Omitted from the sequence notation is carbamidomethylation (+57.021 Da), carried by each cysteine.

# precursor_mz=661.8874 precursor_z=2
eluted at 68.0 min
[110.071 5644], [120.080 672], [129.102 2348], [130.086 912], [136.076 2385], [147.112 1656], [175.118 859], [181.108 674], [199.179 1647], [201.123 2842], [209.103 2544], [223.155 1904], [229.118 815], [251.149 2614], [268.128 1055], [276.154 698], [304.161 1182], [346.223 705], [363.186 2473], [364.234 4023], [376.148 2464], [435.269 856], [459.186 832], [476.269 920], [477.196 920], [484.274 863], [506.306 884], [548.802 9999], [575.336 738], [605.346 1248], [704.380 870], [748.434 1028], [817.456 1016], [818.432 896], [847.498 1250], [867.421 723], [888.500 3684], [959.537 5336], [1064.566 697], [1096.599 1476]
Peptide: ILHAAIEVISEK (99%)
Monoisotopic mass: 1321.7606 Da | Matched intensity: 82% | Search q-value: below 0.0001 | Organism: Bacillus atrophaeus | Observed mass: 1321.760 Da
Fragment matches:
m/z 147.112: y1
m/z 276.154: y2
m/z 363.186: y3
m/z 476.269: y4
m/z 575.336: y5
m/z 704.380: y6
m/z 817.456: y7
m/z 888.500: y8
m/z 959.537: y9
m/z 1096.599: y10
m/z 548.802: y10²⁺
m/z 605.346: y11²⁺
m/z 364.234: b3
m/z 435.269: b4
m/z 506.306: b5
m/z 748.434: b7
m/z 847.498: b8
m/z 129.102: y1-H2O
m/z 130.086: y1-NH3
m/z 346.223: b3-H2O
m/z 199.179: a2
m/z 181.108: int HA-CO
m/z 201.123: int IS
m/z 209.103: int HA
m/z 223.155: int LH-CO
m/z 229.118: int EV
m/z 251.149: int LH
m/z 110.071: H immonium

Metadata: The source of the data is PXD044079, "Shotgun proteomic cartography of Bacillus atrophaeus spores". Origin (species): Bacillus atrophaeus ATCC 9372. The proteins were cleaved with trypsin. MS used: Q Exactive HF.